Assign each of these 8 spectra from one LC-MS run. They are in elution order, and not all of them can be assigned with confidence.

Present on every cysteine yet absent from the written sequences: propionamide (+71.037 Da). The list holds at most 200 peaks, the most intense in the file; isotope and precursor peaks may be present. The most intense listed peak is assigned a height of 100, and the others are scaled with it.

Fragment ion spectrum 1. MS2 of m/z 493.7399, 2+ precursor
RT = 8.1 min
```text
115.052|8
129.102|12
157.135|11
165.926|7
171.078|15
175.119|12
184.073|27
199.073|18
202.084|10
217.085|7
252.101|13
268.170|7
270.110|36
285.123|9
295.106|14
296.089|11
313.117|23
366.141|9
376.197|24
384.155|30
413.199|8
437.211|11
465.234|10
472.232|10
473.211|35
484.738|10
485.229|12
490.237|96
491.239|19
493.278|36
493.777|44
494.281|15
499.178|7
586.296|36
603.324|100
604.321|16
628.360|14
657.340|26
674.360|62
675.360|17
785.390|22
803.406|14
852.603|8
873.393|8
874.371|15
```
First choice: GGSE[-18.0106]AINSNR, probability 0.70 / GGS[-18.0106]EAINSNR, probability 0.20
Measured neutral mass: 985.465 Da
Matched peaks for the first candidate: 175.12 (y(1)); 376.20 (y(3)); 490.24 (y(4)); 603.32 (y(5)); 674.36 (y(6)); 785.39 (y(7)); 465.23 (y(9)^2); 115.05 (b(2)); 202.08 (b(3)); 313.12 (b(4)); 384.16 (b(5)); 472.23 (y(4)-18); 473.21 (y(4)-17); 586.30 (y(5)-17); 657.34 (y(6)-17); 184.07 (b(3)-18); 295.11 (b(4)-18); 366.14 (b(5)-18); 285.12 (a(4)); 484.74 (precursor-18^2); 485.23 (precursor-17^2); 171.08 (int(SE[-18.0106]-28)); 199.07 (int(SE[-18.0106])); 252.10 (int(SE[-18.0106]A-18)); 270.11 (int(SE[-18.0106]A)); 491.24 (y(4) M+1); 604.32 (y(5) M+1); 675.36 (y(6) M+1)

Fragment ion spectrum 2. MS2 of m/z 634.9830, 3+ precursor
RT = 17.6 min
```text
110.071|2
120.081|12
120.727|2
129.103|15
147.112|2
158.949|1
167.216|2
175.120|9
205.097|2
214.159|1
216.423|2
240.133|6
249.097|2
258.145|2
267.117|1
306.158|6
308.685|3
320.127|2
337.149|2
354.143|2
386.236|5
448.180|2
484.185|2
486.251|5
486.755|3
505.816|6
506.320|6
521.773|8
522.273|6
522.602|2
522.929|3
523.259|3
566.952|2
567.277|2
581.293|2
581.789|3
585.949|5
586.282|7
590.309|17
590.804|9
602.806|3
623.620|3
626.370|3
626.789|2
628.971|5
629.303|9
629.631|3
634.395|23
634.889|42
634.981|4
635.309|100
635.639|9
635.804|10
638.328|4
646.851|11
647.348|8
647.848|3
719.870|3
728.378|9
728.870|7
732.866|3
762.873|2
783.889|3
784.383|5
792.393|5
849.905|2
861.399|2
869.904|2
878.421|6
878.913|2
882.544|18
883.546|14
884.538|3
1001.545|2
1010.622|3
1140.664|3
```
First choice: FGDQYLHAPED[+14.0157]ERRR, probability 0.65 / FGDQYLHAPE[+14.0157]DERRR, probability 0.20
Measured neutral mass: 1901.927 Da
Matched peaks for the first candidate: 175.12 (y(1)); 308.69 (y(4)^2); 486.25 (y(7)^2); 521.77 (y(8)^2); 590.31 (y(9)^2); 646.85 (y(10)^2); 728.38 (y(11)^2); 792.39 (y(12)^2); 849.91 (y(13)^2); 566.95 (y(13)^3); 878.42 (y(14)^2); 205.10 (b(2)); 320.13 (b(3)); 448.18 (b(4)); 861.40 (b(7)); 581.29 (y(9)-18^2); 581.79 (y(9)-17^2); 638.33 (y(10)-17^2); 719.87 (y(11)-17^2); 783.89 (y(12)-17^2); 869.90 (y(14)-17^2); 628.97 (precursor-18^3); 629.30 (precursor-17^3); 634.98 (precursor^3); 306.16 (int(HAP)); 110.07 (Imm-H); 120.08 (Imm-F); 486.76 (y(7)^2 M+1); 522.27 (y(8)^2 M+1); 647.35 (y(10)^2 M+1); 647.85 (y(10)^2 M+2); 784.38 (y(12)-17^2 M+1)

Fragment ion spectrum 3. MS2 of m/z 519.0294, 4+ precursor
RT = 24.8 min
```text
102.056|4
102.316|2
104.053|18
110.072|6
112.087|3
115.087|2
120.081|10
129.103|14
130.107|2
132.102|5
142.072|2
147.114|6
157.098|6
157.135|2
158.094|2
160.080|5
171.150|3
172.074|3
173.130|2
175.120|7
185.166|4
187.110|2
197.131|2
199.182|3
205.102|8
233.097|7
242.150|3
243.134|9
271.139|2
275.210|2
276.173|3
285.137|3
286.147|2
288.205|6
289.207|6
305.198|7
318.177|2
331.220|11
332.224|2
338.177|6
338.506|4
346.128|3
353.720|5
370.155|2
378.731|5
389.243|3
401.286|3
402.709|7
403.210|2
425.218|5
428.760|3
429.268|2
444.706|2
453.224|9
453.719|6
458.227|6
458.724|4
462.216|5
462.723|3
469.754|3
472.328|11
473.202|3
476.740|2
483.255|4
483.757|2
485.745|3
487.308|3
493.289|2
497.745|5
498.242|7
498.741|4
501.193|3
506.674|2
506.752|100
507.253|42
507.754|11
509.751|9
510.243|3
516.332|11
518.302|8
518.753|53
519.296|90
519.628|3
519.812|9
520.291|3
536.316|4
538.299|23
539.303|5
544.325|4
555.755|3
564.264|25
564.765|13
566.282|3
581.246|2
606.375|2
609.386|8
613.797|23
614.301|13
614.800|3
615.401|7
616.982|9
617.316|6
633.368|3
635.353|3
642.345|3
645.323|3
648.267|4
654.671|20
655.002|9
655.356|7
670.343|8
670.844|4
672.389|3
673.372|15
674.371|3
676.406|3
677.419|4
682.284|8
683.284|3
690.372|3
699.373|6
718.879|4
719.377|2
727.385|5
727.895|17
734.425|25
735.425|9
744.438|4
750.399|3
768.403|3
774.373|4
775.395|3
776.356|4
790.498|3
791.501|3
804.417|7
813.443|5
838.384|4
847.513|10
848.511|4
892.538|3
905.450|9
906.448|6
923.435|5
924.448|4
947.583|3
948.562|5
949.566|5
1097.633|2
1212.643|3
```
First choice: SLSHLPVIVDPSH[+15.9949]ATGDRR, probability 0.65 / SLSHLPVIVDP[+15.9949]SHATGDRR, probability 0.05
Measured neutral mass: 2072.088 Da
Matched peaks for the first candidate: 175.12 (y(1)); 331.22 (y(2)); 338.18 (y(6)^2); 458.23 (y(8)^2); 506.75 (y(9)^2); 564.26 (y(10)^2); 613.80 (y(11)^2); 670.34 (y(12)^2); 768.40 (y(14)^2); 425.22 (b(4)); 538.30 (b(5)); 635.35 (b(6)); 318.18 (b(6)^2); 734.43 (b(7)); 847.51 (b(8)); 158.09 (y(1)-17); 243.13 (y(4)-18^2); 497.75 (y(9)-18^2); 498.24 (y(9)-17^2); 555.76 (y(10)-17^2); 173.13 (a(2)); 110.07 (Imm-H); 112.09 (Imm-R-17); 332.22 (y(2) M+1); 498.74 (y(9)-17^2 M+1); 507.25 (y(9)^2 M+1); 507.75 (y(9)^2 M+2); 539.30 (b(5) M+1); 564.77 (y(10)^2 M+1); 614.30 (y(11)^2 M+1); 614.80 (y(11)^2 M+2); 670.84 (y(12)^2 M+1); 735.43 (b(7) M+1); 848.51 (b(8) M+1)

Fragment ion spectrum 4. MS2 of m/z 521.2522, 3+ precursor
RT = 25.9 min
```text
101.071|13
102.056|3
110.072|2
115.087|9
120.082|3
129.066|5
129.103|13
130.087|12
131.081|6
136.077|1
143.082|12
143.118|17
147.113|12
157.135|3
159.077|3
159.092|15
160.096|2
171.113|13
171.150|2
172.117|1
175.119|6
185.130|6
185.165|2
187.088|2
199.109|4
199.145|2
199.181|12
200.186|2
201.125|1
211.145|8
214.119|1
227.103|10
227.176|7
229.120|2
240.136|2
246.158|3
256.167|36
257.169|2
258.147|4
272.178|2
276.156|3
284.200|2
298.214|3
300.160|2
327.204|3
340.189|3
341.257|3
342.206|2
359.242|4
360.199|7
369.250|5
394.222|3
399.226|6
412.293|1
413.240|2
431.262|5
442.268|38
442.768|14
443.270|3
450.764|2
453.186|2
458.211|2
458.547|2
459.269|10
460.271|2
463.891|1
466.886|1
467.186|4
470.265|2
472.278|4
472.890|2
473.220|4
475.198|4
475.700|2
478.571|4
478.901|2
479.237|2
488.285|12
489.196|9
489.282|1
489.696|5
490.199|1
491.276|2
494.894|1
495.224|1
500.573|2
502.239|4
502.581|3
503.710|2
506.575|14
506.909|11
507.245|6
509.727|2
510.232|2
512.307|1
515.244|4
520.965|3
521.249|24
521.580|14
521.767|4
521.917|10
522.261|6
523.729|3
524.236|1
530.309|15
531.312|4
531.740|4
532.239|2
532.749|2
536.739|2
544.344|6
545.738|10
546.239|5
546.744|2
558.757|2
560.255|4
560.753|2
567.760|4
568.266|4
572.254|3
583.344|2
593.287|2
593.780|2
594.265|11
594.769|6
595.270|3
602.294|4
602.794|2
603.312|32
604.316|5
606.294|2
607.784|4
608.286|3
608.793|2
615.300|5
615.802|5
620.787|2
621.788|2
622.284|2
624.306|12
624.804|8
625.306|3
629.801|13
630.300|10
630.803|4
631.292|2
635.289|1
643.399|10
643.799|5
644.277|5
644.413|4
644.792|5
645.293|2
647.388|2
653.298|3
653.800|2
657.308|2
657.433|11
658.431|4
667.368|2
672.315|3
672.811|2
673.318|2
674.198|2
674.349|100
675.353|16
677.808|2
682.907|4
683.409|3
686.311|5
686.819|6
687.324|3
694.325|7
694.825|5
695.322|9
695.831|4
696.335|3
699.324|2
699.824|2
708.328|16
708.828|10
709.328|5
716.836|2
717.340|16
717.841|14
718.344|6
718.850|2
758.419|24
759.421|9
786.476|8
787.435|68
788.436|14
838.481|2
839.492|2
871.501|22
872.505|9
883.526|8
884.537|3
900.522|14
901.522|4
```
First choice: GAWLSTHGELPVEK with a calcium ion in place of two protons (+37.947 Da); the site is not settled, probability 0.90
Measured neutral mass: 1560.735 Da
Matched peaks: 147.11 (y(1)); 276.16 (y(2)); 472.28 (y(4)); 567.76 (y(10)^2); 624.31 (y(11)^2); 717.34 (y(12)^2); 129.07 (b(2)); 489.20 (b(9)^2); 545.74 (b(10)^2); 594.27 (b(11)^2); 643.80 (b(12)^2); 129.10 (y(1)-18); 130.09 (y(1)-17); 258.15 (y(2)-18); 558.76 (y(10)-18^2); 615.30 (y(11)-18^2); 101.07 (a(2)); 515.24 (precursor-18^3); 521.25 (precursor^3); 102.06 (Imm-E); 110.07 (Imm-H); 159.09 (Imm-W); 160.10 (Imm-W M+1); 489.70 (b(9)^2 M+1); 490.20 (b(9)^2 M+2); 521.58 (precursor^3 M+1); 521.92 (precursor^3 M+2); 546.24 (b(10)^2 M+1); 546.74 (b(10)^2 M+2); 568.27 (y(10)^2 M+1); 594.77 (b(11)^2 M+1); 595.27 (b(11)^2 M+2); 615.80 (y(11)-18^2 M+1); 624.80 (y(11)^2 M+1); 625.31 (y(11)^2 M+2); 717.84 (y(12)^2 M+1); 718.34 (y(12)^2 M+2); 718.85 (y(12)^2 M+3)

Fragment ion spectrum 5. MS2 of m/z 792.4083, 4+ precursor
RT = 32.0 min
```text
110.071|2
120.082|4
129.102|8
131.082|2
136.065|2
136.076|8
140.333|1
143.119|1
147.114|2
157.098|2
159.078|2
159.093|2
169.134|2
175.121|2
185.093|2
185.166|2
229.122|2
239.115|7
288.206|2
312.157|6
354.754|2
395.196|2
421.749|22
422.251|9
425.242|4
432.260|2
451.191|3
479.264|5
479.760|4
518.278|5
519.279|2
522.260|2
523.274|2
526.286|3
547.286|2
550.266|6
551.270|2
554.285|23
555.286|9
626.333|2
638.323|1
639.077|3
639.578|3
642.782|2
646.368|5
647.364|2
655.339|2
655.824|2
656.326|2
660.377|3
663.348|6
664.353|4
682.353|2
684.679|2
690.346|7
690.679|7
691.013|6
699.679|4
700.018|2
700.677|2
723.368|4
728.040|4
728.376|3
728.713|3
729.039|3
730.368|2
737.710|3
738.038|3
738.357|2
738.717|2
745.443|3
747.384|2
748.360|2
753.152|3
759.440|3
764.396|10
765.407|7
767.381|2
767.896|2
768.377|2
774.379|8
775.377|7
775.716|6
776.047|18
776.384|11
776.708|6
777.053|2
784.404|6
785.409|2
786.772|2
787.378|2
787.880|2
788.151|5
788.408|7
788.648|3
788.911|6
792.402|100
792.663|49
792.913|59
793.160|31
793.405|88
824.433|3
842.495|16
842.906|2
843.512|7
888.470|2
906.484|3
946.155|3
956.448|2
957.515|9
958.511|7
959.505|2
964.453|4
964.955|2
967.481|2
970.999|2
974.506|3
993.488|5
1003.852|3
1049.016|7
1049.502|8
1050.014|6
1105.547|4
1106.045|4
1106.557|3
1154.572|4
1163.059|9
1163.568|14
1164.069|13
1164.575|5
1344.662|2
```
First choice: ASYEINPHGPNQPIKLEGLIDPVKGQWK plus a calcium ion in place of two protons (+37.947 Da), site not determined, probability 0.40
Measured neutral mass: 3165.604 Da
Matched peaks: 147.11 (y(1)); 518.28 (y(4)); 646.37 (y(5)); 745.44 (y(6)); 842.50 (y(7)); 421.75 (y(7)^2); 957.52 (y(8)); 479.26 (y(8)^2); 159.08 (b(2)); 842.91 (b(15)^2); 1049.02 (b(19)^2); 699.68 (b(19)^3); 1105.55 (b(20)^2); 1163.06 (b(21)^2); 129.10 (y(1)-18); 1154.57 (b(21)-17^2); 1344.66 (b(25)-18^2); 131.08 (a(2)); 788.15 (precursor-17^4); 312.16 (int(DPV)); 425.24 (int(IDPV)); 110.07 (Imm-H); 136.08 (Imm-Y); 159.09 (Imm-W); 422.25 (y(7)^2 M+1); 519.28 (y(4) M+1); 700.02 (b(19)^3 M+1); 788.41 (precursor-17^4 M+1); 958.51 (y(8) M+1); 1106.05 (b(20)^2 M+1); 1106.56 (b(20)^2 M+2); 1163.57 (b(21)^2 M+1); 1164.07 (b(21)^2 M+2); 1164.58 (b(21)^2 M+3)

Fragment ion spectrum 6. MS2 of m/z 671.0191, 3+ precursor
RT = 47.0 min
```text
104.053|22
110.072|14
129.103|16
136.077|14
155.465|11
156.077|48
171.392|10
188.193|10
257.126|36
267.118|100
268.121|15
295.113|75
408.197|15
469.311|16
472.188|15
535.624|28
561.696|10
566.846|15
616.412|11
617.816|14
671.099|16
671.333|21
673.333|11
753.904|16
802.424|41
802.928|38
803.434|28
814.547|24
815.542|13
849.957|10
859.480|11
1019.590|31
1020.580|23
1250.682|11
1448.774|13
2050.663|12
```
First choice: MYLPGMADLPLRWPITH, probability 0.90
Formula: C94H143N23O22S2
Backbone bonds with an ion: 7 of 16
Measured neutral mass: 2010.035 Da
Stretches of unproven order: M1-Y2, G5-D8, P10-I15
Matched peaks: 156.08 (y(1)); 257.13 (y(2)); 1019.59 (y(8)); 566.85 (y(9)^2); 753.90 (y(13)^2); 802.42 (y(14)^2); 295.11 (b(2)); 408.20 (b(3)); 849.96 (y(15)-18^2); 267.12 (a(2)); 472.19 (int(PGMAD)); 104.05 (Imm-M); 110.07 (Imm-H); 136.08 (Imm-Y); 268.12 (a(2) M+1); 802.93 (y(14)^2 M+1); 803.43 (y(14)^2 M+2)

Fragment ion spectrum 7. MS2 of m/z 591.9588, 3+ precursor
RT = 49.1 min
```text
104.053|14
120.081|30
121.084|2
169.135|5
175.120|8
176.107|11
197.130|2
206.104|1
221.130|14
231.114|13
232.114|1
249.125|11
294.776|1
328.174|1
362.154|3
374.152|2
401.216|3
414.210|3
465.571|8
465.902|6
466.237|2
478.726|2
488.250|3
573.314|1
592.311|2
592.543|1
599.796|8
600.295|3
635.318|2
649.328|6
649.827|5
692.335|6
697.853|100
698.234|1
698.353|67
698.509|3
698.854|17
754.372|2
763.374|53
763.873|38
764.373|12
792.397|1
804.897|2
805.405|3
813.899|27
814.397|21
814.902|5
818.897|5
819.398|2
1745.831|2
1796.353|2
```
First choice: FTMPVLEELGFSPER plus a sodium ion in place of a proton (+21.982 Da), site not determined, probability 0.90
Measured neutral mass: 1772.855 Da
Matched peaks: 175.12 (y(1)); 401.22 (y(3)); 488.25 (y(4)); 635.32 (y(5)); 692.34 (y(6)); 478.73 (y(8)^2); 599.80 (y(10)^2); 649.33 (y(11)^2); 697.85 (y(12)^2); 465.57 (y(12)^3); 763.37 (y(13)^2); 813.90 (y(14)^2); 249.13 (b(2)); 754.37 (y(13)-18^2); 804.90 (y(14)-18^2); 231.11 (b(2)-18); 362.15 (b(3)-18); 221.13 (a(2)); 169.14 (int(PV-28)); 197.13 (int(PV)); 104.05 (Imm-M); 120.08 (Imm-F); 121.08 (Imm-F M+1); 465.90 (y(12)^3 M+1); 466.24 (y(12)^3 M+2); 600.30 (y(10)^2 M+1); 649.83 (y(11)^2 M+1); 698.35 (y(12)^2 M+1); 698.85 (y(12)^2 M+2); 763.87 (y(13)^2 M+1); 764.37 (y(13)^2 M+2); 805.41 (y(14)-18^2 M+1); 814.40 (y(14)^2 M+1); 814.90 (y(14)^2 M+2)

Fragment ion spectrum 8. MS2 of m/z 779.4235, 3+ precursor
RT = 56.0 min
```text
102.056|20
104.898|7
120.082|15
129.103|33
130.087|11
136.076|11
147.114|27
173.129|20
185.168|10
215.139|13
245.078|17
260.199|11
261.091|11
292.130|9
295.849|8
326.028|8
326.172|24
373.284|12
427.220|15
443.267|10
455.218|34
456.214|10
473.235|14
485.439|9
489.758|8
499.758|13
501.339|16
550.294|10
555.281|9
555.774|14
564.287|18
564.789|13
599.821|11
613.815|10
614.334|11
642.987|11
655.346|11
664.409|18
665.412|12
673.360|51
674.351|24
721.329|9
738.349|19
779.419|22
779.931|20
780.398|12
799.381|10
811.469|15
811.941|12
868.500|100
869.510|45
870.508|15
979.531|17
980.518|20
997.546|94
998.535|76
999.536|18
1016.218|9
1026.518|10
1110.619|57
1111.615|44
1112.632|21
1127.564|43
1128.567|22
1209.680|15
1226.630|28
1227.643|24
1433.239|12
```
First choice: unknown
Measured neutral mass: 2335.249 Da

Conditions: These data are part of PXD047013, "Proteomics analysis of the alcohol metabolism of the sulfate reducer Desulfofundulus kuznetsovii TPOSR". In terms of species, the sample is from Desulfofundulus sp. TPOSR. Recorded for this sample: strain: TPOSR (DSM 110707); genome: GCF_011393055.1; material: cells; treatment: lactate (20 mM) as electron donor; time: mid-exponential phase. The proteins were cleaved with trypsin. Run on Orbitrap Exploris 480, fragmented with HCD.